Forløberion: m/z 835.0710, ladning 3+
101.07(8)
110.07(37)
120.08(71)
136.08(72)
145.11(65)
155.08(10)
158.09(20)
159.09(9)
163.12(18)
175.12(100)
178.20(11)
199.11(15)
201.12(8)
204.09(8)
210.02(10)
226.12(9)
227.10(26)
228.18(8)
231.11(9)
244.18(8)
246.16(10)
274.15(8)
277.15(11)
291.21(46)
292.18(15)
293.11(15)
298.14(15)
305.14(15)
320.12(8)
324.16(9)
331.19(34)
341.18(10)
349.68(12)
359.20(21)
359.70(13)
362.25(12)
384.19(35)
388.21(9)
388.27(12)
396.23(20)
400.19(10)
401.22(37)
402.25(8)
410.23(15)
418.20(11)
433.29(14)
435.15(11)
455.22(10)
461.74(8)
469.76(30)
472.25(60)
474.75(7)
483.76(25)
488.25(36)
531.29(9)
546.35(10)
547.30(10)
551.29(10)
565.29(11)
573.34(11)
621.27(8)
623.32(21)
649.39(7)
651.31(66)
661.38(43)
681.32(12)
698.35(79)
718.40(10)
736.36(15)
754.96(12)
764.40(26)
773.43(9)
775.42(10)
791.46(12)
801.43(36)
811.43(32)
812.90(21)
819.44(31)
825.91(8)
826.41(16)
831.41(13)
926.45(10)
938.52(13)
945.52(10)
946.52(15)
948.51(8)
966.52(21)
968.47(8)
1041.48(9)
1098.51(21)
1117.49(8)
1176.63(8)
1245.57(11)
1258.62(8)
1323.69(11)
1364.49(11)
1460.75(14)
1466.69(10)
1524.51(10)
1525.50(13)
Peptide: (+144.10)-K(+144.10)EDGTFYEFGDDIPEAPER (90%)
Elemental formula: C106[13C]6H163N25[15N]2O38 | Calculated mass: 2502.1794 Da | Bond coverage: 15 of 18 | Neutral mass: 2502.191 Da | Stretches of unproven order: K1-E2, P14-E15, P17-E18
Ion assignments:
175.12 y1
401.22 y3
472.25 y4
698.35 y6
349.68 y6(2+)
811.43 y7
926.45 y8
1041.48 y9
1098.51 y10
1245.57 y11
546.35 b2
661.38 b3
331.19 b3(2+)
718.40 b4
359.70 b4(2+)
819.44 b5
410.23 b5(2+)
966.52 b6
483.76 b6(2+)
565.29 b7(2+)
1258.62 b8
158.09 y1-17
384.19 y3-17
455.22 y4-17
681.32 y6-17
801.43 b5-18
948.51 b6-18
474.75 b6-18(2+)
938.52 a6
199.11 int. PE-28
227.10 int. PE
293.11 int. YE
298.14 int. PEA
320.12 int. FGD
435.15 int. FGDD
120.08 immonium F
136.08 immonium Y
145.11 intact tag

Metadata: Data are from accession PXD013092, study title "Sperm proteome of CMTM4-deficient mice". The sample comes from Mus musculus. Sample conditions: material: sperm; itraq mix: Cmtm4 knockout and wild type. Peptides were produced with trypsin as the protease. The instrument used was Q Exactive.